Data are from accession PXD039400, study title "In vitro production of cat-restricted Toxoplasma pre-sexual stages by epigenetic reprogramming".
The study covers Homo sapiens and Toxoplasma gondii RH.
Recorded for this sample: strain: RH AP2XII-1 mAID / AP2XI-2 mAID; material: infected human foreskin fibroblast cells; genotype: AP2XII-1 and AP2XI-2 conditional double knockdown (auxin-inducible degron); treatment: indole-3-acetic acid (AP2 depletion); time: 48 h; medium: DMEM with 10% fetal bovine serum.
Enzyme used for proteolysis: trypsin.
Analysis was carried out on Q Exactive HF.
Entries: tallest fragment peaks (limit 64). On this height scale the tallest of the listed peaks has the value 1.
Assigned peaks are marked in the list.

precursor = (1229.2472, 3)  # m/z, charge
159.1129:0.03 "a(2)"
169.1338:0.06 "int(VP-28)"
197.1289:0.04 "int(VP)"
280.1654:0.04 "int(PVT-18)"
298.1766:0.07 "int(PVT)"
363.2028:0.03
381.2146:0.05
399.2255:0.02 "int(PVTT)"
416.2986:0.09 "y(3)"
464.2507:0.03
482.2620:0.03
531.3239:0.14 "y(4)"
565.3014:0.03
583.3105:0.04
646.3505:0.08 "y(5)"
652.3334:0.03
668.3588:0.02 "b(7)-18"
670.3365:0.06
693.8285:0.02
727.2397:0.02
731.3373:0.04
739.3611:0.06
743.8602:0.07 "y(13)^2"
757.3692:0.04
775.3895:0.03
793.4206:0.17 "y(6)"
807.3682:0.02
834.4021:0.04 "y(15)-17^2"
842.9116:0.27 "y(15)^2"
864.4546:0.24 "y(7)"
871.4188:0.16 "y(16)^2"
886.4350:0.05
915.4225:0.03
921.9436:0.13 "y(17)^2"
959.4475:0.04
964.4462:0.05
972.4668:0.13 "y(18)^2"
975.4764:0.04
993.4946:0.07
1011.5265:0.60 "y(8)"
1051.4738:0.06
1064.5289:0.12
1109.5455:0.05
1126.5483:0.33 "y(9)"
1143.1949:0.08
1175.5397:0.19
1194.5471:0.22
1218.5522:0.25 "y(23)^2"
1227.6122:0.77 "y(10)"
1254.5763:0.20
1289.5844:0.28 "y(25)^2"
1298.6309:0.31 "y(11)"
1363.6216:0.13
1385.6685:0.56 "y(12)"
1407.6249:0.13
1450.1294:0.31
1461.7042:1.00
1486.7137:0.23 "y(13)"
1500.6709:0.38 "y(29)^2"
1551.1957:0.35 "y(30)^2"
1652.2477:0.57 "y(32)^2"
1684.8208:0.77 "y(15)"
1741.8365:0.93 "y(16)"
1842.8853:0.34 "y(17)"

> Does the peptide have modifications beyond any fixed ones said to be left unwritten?
Yes, report carbamidomethylation on C16.

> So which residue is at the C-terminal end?
Arginine, symbol R.

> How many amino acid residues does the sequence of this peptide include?
The peptide has 36 residues.

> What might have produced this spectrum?
SVPVTTTTSSFAASSC[Carbamidomethyl]GTTTGPTTSATDFAFDDLKR, 99%